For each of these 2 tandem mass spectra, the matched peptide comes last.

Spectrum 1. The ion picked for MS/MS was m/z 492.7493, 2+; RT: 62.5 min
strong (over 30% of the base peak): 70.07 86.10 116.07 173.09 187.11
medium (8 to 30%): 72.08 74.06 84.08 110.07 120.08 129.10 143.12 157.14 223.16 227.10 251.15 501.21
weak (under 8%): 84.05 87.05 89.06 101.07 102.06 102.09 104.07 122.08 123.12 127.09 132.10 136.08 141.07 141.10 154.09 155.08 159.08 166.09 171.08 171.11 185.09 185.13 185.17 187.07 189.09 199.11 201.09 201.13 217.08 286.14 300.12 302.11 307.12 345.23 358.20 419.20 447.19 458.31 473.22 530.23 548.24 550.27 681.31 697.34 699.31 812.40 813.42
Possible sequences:
1. SEFHPTLGP [99%]
Modifications: none
Ion assignments: 70.07 (Imm-P), 74.06 (Imm-T), 84.05 (Imm-E-H2O), 86.10 (Imm-L/I), 102.06 (Imm-E), 110.07 (Imm-H), 116.07 (y1), 120.08 (Imm-F), 143.12 (internal LG-CO), 155.08 (y2-H2O), 171.11 (internal LG), 173.09 (y2), 189.09 (a2), 199.11 (internal PT), 217.08 (b2), 473.22 (a4), 501.21 (b4), 681.31 (b6-H2O), 699.31 (b6), 812.40 (b7)

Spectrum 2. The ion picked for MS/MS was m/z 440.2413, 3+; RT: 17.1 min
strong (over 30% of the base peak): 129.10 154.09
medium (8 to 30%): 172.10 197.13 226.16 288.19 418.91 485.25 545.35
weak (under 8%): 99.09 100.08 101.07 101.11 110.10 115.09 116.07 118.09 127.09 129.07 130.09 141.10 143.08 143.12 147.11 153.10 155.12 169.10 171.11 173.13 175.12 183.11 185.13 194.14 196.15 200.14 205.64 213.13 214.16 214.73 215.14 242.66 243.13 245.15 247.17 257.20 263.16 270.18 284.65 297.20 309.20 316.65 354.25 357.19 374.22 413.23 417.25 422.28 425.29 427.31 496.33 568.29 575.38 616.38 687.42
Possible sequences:
1. REAQM[+15.9949]AAKLER [90%]
Modifications: oxidation on M5
Ion assignments: 101.07 (Imm-Q), 101.11 (Imm-K), 175.12 (y1), 243.13 (b4²⁺), 316.65 (b5²⁺), 357.19 (b3), 417.25 (y3), 418.91 (p-CH4SO³⁺), 485.25 (b4), 545.35 (y4), 568.29 (b5-CH4SO), 616.38 (y5), 687.42 (y6)

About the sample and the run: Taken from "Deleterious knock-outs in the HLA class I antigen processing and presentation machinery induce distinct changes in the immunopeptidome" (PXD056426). organism=Homo sapiens. Sample preparation did not include digestion with a protease. Tandem mass spectra were obtained on Q Exactive HF by means of HCD fragmentation.